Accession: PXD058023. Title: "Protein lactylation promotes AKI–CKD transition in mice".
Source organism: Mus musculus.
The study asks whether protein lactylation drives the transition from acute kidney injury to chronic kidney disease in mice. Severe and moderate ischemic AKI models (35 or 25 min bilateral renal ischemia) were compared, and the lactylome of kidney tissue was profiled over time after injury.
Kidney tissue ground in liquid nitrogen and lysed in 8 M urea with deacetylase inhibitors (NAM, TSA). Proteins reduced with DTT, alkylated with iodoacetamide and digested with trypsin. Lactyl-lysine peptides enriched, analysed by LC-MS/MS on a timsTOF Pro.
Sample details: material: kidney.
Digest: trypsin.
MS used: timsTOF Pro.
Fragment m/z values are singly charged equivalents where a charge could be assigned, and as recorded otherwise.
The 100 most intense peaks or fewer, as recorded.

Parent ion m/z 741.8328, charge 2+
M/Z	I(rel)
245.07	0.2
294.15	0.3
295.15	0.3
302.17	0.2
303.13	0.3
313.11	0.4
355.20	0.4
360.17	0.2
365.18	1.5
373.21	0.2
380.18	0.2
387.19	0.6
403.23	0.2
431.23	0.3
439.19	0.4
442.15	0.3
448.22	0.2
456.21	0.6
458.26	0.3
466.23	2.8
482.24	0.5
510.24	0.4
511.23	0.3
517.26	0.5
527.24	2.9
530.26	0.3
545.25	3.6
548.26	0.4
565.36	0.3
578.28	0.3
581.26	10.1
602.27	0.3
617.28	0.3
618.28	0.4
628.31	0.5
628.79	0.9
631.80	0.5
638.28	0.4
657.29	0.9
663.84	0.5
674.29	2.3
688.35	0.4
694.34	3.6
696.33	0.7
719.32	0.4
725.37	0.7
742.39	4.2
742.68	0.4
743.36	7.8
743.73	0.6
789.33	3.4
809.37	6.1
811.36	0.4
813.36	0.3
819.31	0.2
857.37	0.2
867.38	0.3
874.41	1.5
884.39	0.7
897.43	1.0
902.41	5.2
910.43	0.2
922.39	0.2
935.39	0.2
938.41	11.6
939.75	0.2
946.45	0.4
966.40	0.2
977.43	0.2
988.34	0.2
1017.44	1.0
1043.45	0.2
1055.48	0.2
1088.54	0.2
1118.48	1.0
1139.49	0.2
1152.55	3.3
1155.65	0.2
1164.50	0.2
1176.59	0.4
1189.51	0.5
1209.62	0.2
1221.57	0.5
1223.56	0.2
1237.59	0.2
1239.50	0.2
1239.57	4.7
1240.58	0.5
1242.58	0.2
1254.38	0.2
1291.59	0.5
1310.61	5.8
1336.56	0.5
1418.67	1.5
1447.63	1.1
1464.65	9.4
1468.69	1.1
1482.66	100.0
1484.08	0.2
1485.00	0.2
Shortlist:
- GDASK[hydroxyisobutyryl]EDIDTAM[Oxidation]K: fairly high, 90%
PTMs: hydroxyisobutyrylation on K5 and oxidation on M12
Error: -3.0 ppm
Cleavages seen: 11 of 12
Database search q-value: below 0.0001
Taxon: Mus musculus
Residues the ladder does not order: G1-D2
Annotation:
y_2 294.15
b_4-18 313.11
int. ASK[hydroxyisobutyryl]-18 355.20
y_3 365.18
int. ASK[hydroxyisobutyryl] 373.21
y_4-18 448.22
y_4 466.23
a_5 517.26
b_5-18 527.24
b_5 545.25
y_5 581.26
b_6 674.29
y_6 694.34
b_7 789.33
y_7 809.37
a_8 874.41
b_8-18 884.39
b_8 902.41
y_8 938.41
b_9 1017.44
y_9-64 1088.54
b_10 1118.48
y_9 1152.55
b_11 1189.51
y_10-18 1221.57
y_10 1239.57
y_10 M+1 1240.58
y_11 1310.61
b_12 1336.56
precursor 1482.66